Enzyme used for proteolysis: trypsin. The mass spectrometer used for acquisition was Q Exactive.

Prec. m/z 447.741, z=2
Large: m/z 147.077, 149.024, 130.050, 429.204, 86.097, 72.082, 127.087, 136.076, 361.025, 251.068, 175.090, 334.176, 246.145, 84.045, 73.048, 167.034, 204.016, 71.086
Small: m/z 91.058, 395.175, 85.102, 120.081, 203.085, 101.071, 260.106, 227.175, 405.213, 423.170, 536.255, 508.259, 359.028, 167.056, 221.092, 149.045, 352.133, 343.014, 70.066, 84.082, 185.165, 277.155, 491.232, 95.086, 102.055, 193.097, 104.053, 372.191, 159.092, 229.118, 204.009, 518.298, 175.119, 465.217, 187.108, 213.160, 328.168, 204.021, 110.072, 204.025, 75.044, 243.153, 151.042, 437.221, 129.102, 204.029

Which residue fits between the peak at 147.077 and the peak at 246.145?
The distance between the peaks is 99.068, which fits the residue mass of valine (V), 99.068.

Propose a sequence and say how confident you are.
AMGYILVQ
Certainty: 0.98

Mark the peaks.
72.08 [Imm-V]; 84.05 [Imm-Q-NH3]; 86.10 [Imm-L/I]; 101.07 [Imm-Q]; 104.05 [Imm-M]; 130.05 [y1-NH3]; 136.08 [Imm-Y]; 147.08 [y1]; 175.09 [a2]; 185.17 [internal-LV-CO]; 193.10 [internal-GY-CO]; 203.09 [b2]; 213.16 [internal-LV]; 221.09 [internal-GY]; 227.18 [internal-IL]; 229.12 [y2-NH3]; 246.15 [y2]; 260.11 [b3]; 277.16 [internal-YI]; 334.18 [internal-GYI]; 352.13 [internal-MGY]; 395.18 [a4]; 423.17 [b4]; 465.22 [internal-MGYI]; 508.26 [a5]; 536.26 [b5]

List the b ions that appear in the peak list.
b2, b3, b4 and b5.